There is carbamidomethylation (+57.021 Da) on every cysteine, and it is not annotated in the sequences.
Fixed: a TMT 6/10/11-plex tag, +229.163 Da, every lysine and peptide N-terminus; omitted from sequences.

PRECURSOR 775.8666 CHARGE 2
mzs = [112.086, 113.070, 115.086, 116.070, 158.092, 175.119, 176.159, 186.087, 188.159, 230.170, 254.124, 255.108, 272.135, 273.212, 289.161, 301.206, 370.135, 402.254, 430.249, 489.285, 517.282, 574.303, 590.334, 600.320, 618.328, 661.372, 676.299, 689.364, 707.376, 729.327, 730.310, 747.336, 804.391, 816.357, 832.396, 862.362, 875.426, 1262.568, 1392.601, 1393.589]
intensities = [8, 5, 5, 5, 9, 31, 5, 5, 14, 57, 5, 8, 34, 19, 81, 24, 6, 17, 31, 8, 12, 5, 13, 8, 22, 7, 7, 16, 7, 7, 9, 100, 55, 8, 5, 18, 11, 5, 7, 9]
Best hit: AESTAN[+0.9840]AGQSDNR
Posterior probability: 99%
PTMs: deamidation on N6
Molecular formula: C57[13C]4H100N19[15N]O27
Intensity explained: 87%
Bonds covered: 9 of 12
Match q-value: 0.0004
Protein: Ankyrin repeat domain-containing protein 17 (ANKRD17, O75179)
Organism: Homo sapiens
Precursor neutral mass: 1549.719 Da
Assigned peaks:
m/z 175.119: y1
m/z 289.161: y2
m/z 676.299: y6
m/z 747.336: y7
m/z 862.362: y8
m/z 301.206: b1
m/z 430.249: b2
m/z 517.282: b3
m/z 618.328: b4
m/z 689.364: b5
m/z 804.391: b6
m/z 875.426: b7
m/z 1262.568: b11
m/z 158.092: y1-NH3
m/z 272.135: y2-NH3
m/z 729.327: y7-H2O
m/z 730.310: y7-NH3
m/z 600.320: b4-H2O
m/z 273.212: a1
m/z 402.254: a2
m/z 489.285: a3
m/z 590.334: a4
m/z 661.372: a5
m/z 186.087: internal-GQ
m/z 112.086: imm. R-NH3
m/z 230.170: whole tag

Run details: Sample: Homo sapiens. Experimental condition: strain: KKU-100; material: biliary tract cancer cells; extract: whole proteome. Proteins were subjected to digestion with trypsin. Acquisition was done on Q Exactive.